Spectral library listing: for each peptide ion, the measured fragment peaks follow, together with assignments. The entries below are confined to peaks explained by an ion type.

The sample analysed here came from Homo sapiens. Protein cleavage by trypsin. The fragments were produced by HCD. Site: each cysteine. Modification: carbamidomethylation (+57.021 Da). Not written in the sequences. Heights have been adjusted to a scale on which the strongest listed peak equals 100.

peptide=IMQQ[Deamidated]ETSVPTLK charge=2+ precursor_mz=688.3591
101.071 21 imm(Q)
104.053 4 imm(M)
129.103 8 y1-H2O
147.113 8 y1
217.137 60 a2
245.132 25 b2
258.107 9 int(QQ[Deamidated])
260.106 5 int(MQ)
260.198 9 y2
440.287 7 y4-H2O
458.297 100 y4
644.394 24 y6
745.450 35 y7
874.488 29 y8
1003.531 25 y9
1114.561 6 y10-NH3
1131.578 29 y10
Conf.: 98%